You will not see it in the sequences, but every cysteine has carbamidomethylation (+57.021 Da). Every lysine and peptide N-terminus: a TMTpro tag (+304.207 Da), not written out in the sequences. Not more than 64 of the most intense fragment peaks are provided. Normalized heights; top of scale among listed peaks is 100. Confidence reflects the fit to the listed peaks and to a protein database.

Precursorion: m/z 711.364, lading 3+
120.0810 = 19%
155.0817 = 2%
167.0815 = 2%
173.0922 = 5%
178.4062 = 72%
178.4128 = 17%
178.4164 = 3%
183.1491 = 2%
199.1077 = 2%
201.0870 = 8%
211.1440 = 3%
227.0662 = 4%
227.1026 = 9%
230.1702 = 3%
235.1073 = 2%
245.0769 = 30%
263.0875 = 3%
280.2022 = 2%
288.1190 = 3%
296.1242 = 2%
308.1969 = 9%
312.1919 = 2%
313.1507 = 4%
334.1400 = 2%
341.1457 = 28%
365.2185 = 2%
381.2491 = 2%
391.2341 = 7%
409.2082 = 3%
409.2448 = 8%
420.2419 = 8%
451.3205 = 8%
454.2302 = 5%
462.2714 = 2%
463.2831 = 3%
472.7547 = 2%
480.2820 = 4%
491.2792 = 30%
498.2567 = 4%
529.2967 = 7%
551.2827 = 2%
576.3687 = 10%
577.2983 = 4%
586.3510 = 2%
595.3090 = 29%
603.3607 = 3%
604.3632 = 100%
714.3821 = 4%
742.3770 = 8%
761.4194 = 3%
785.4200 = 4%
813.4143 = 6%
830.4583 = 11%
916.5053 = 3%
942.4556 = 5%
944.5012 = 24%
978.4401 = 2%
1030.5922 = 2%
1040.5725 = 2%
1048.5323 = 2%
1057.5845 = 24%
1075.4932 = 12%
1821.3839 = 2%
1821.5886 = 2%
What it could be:
1. DAIPENLPPLTADFAED (0.99)
Formula: C89[13C]7H147N19[15N]2O33
Calculated mass: 2131.0646 Da
Backbone bonds with an ion: 8 of 16
Source protein: Albumin (ALB, P02769)
Taxon: Bos taurus
Termini: one end was not made by the enzyme
Order not shown by the fragments: P4-E5, P9-A15, E16-D17
Interpreted peaks:
263.0875 y2
978.4401 y9
1075.4932 y10
420.2419 b1
491.2792 b2
604.3632 b3
830.4583 b5
944.5012 b6
1057.5845 b7
245.0769 y2-H2O
586.3510 b3-H2O
463.2831 a2
576.3687 a3
916.5053 a6
155.0817 int(TA-H2O)
173.0922 int(TA)
183.1491 int(IP-CO)
199.1077 int(PE-CO)
201.0870 int(AE)
211.1440 int(IP)
227.1026 int(PE)
288.1190 int(TAD)
308.1969 int(LPP)
312.1919 int(PLT)
334.1400 int(ADF)
341.1457 int(PEN)
409.2448 int(PPLT)
454.2302 int(IPEN)
480.2820 int(PPLTA)
498.2567 int(PLTAD)
551.2827 int(PENLP)
595.3090 int(PPLTAD)
120.0810 immonium F

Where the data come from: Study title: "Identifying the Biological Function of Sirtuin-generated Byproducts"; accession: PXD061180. Sampled organism(s): Homo sapiens. Sample details: strain: HCT116; material: cell lysate; extract: soluble fraction after 48-58 °C heat gradient; multiplexed treatments: water control, O-acetyl-ADP-ribose, ADP-ribose, nicotinamide, NAD, AMP (1 mM each). Digestion protease: trypsin. The peptide ions were fragmented by HCD; the mass spectrometer was Orbitrap Fusion Lumos.